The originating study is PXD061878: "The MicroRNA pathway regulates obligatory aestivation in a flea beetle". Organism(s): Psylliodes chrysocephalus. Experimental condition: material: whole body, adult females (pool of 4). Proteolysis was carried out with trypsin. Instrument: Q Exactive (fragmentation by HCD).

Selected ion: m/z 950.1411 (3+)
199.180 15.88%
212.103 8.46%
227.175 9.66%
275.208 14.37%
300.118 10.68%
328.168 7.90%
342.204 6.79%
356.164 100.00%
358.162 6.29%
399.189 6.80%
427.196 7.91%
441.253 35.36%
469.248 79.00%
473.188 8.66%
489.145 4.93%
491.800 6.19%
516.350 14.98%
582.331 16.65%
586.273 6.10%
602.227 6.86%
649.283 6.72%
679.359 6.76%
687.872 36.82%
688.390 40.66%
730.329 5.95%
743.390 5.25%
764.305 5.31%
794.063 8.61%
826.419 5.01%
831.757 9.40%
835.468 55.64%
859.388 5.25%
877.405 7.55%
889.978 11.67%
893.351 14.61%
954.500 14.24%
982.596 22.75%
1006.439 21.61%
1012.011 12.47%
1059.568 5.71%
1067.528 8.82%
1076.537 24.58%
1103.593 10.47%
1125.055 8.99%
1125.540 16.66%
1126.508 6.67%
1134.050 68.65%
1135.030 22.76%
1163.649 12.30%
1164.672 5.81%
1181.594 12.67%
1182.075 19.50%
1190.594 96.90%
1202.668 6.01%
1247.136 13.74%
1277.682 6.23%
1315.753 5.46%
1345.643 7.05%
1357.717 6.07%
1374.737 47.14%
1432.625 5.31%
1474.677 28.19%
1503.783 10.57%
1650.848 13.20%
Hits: {"C[Pyro-carbamidomethyl]VLILDEDEKFEPNSQIFGDQIKK": 0.70, "something unlisted": 0.30}
Measured neutral mass: 2847.401 Da
Ions assigned:
275.208	y2
516.350	y4
688.390	y6
835.468	y7
1163.649	y10
1277.682	y11
1374.737	y12
687.872	y12 2+
1503.783	y13
1650.848	y14
889.978	y15 2+
954.500	y16 2+
1012.011	y17 2+
1076.537	y18 2+
1134.050	y19 2+
1190.594	y20 2+
1247.136	y21 2+
831.757	y21 3+
356.164	b3
469.248	b4
582.331	b5
1345.643	b11
1474.677	b12
1357.717	y12-NH3
743.390	y13-H2O 2+
1067.528	y18-H2O 2+
1125.540	y19-NH3 2+
1181.594	y20-H2O 2+
1182.075	y20-NH3 2+
328.168	a3
441.253	a4
199.180	int(LI-CO)
212.103	int(PN)
227.175	int(LI)
342.204	int(ILD)
358.162	int(LDE)
427.196	int(PNSQ)
473.188	int(LDED)
489.145	int(DEDE)